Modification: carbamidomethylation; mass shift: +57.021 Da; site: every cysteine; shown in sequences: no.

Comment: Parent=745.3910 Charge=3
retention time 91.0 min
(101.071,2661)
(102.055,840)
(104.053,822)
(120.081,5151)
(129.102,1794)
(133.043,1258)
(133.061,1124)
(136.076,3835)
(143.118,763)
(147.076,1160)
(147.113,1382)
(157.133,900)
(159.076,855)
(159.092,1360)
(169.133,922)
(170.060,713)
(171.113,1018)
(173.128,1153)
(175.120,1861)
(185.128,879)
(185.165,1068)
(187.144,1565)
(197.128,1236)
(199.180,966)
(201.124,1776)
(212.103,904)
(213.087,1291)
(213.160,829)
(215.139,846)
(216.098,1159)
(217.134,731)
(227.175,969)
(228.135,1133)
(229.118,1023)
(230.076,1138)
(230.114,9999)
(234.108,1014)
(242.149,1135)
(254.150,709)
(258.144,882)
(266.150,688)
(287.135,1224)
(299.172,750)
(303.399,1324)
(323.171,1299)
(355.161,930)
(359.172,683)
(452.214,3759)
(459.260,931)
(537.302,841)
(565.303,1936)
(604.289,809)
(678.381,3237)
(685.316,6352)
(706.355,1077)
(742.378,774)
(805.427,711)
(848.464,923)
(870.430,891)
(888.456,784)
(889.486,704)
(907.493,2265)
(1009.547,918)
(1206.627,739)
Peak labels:
y2+ 230.114
int. PPAGE 452.214
Imm-Q 101.071
y9+ 907.493
int. PPAG 323.171
y2-NH3+ 213.087
Imm-C(cam) 133.043
b3+ 287.135
y1+ 133.061
int. PAGE 355.161
y2-H2O+ 212.103
b9+ 870.430
b2+ 159.076
Imm-E 102.055
b8+ 742.378
int. QLG 299.172
y9-H2O+ 889.486
int. PPA 266.150
Top candidate: SAQLGDAVQLACLPPAGEILPN
Est. probability: 90%
Other contenders: none in contention
Modifications: only the fixed ones
Formula: C97H160N26O32S
Precursor mass error: +4.4 ppm
Cleavages seen: 7 of 21
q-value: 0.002
Peptide ends: one end was not made by the enzyme

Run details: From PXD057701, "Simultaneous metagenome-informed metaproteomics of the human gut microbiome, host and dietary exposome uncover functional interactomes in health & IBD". Species listed for the study: Homo sapiens and Mus musculus. Digestion: trypsin. The fragments were produced by HCD.